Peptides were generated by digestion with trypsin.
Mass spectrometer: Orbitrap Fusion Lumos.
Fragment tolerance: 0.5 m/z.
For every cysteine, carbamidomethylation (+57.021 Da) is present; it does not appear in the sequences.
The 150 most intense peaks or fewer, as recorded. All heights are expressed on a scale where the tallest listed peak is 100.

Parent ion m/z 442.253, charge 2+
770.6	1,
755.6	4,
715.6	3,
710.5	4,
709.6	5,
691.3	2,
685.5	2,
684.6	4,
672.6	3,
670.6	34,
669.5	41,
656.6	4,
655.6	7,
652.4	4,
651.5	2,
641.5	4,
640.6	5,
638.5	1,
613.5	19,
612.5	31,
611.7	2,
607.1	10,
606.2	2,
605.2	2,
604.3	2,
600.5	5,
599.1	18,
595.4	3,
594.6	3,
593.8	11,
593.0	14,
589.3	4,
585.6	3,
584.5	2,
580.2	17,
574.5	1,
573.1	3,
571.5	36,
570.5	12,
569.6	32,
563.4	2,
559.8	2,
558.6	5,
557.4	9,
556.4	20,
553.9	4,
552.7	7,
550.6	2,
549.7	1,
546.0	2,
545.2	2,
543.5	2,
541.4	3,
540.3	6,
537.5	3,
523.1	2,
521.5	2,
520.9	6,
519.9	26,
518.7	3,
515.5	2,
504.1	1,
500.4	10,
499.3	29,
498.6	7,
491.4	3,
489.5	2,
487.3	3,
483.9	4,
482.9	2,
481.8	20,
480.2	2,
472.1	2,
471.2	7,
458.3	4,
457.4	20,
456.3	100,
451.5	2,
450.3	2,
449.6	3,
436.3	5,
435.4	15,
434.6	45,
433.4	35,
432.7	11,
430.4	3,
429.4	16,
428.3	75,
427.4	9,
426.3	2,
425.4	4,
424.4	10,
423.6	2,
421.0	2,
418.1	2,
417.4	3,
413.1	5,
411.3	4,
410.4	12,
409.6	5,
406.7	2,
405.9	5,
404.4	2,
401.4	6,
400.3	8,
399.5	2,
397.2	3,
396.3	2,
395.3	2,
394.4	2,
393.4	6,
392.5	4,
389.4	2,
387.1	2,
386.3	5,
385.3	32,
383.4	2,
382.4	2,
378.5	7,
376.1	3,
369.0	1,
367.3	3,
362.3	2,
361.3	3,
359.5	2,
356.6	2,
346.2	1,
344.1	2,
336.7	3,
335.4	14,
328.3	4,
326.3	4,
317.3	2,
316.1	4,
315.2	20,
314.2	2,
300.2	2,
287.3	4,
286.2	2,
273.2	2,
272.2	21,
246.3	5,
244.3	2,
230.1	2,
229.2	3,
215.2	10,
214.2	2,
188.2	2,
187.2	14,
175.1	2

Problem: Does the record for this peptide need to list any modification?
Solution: No modification to report.

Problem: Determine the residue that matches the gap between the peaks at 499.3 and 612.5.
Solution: Observed 113.2, residue mass 113.1, matched to leucine or isoleucine (L/I).

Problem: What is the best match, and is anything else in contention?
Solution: AGDAIALPR
Match probability: 0.99
Other candidates: n/a

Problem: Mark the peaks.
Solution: 175.1: y1, 272.2: y2, 315.2: b4, 367.3: y3-H2O, 385.3: y3, 386.3: y3 iso1, 428.3: b5, 429.4: b5 iso1, 433.4: p-H2O++, 456.3: y4, 457.4: y4 iso1, 499.3: b6, 500.4: b6 iso1, 569.6: y5, 570.5: y5 iso1, 612.5: b7, 640.6: y6

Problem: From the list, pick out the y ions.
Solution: y1, y2, y3, y4, y5 and y6.

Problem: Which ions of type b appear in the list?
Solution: b4, b5, b6 and b7.

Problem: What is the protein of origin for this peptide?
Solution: Cupin type-1 domain-containing protein (SELMODRAFT_159799, D8SZZ4), residues 124 to 132.

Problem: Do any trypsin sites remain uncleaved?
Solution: It has none.